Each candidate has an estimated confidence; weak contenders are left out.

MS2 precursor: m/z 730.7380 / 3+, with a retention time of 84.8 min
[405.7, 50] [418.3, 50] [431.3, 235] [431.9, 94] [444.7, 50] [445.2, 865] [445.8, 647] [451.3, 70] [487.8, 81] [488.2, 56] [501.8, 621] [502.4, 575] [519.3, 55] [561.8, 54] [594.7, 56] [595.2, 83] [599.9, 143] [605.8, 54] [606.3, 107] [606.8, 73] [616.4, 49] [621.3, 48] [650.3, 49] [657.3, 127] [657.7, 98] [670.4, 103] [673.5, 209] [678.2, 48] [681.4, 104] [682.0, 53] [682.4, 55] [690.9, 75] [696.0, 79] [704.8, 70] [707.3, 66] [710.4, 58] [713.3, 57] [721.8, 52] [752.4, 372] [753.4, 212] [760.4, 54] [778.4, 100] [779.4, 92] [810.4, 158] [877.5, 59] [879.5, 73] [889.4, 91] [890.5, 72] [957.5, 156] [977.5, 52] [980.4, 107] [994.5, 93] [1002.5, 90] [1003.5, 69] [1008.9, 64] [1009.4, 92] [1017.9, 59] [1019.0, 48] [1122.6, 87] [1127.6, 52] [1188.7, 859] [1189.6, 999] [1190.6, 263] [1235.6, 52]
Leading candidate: [TMTpro]-NVYAHIPDVVGFTQGLR, 99%
Molecular formula: C94[13C]7H157N25[15N]2O27; Monoisotopic mass: 2189.1918 Da; Bond coverage: 6 of 16; Protein: Methyltransferase, putative (KY5_0156c, A0A291Q106); Neutral mass: 2189.192 Da; Order taken from the database: N1-Y3, P7-V9, G11-R17
Interpreted peaks: {"778.4": "y7", "877.5": "y8", "1188.7": "y11", "595.2": "y11(2+)", "681.4": "b3", "752.4": "b4", "889.4": "b5", "445.2": "b5(2+)", "1002.5": "b6", "501.8": "b6(2+)", "657.3": "b9(2+)", "760.4": "y7-H2O", "753.4": "b4 isotope", "1003.5": "b6 isotope"}

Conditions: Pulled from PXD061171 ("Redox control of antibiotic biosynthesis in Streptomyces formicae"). The sample analysed here came from Streptomyces formicae. Experimental condition: material: whole-cell biomass; medium: SFM agar; time: 5 days growth. Digestion enzyme: trypsin. Fragment spectra were generated by CID and measured on Orbitrap Eclipse. MS2 resolution: low (0.5 m/z tolerance).